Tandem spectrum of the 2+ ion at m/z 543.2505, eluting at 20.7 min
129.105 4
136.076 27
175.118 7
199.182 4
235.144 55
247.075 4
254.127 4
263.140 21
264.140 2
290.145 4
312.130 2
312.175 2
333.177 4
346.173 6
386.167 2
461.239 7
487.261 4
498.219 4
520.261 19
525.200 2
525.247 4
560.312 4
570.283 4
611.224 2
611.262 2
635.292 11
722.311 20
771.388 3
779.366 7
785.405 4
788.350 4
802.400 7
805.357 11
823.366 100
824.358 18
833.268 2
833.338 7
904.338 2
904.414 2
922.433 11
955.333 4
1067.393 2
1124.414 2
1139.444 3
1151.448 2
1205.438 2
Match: YVTSDMVDR (confident)
PTMs: none
Chemical formula: C45H72N12O17S
Precursor error: +0.5 ppm
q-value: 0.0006
From protein: Lipid-transfer protein DIR1 (LOC101499559, A0A1S2Z2W5)
Position in protein: 73-81
Protein's organism: Cicer arietinum
Observed mass: 1084.486 Da
Fragment annotation: Imm-Y at 136.08 | y1 at 175.12 | a2 at 235.14 | int. DM at 247.08 | b2 at 263.14 | y2 at 290.15 | b3-H2O at 346.17 | y4 at 520.26 | y5 at 635.29 | y6 at 722.31 | y7-H2O at 805.36 | y7 at 823.37 | y8-H2O at 904.41 | y8 at 922.43

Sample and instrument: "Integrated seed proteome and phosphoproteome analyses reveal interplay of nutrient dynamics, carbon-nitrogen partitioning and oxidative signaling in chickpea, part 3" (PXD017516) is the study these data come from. Taxon: Cicer arietinum. Phosphoproteome study of chickpea seeds across three sequential developmental phases (nutrient synthesis, accumulation and utilization), spanning the photoheterotrophic developing seed to mature and germinating seeds. TiO2-enriched phosphopeptides from each phase were analysed in triplicate. Proteolysis: trypsin. Instrument = TripleTOF 6600.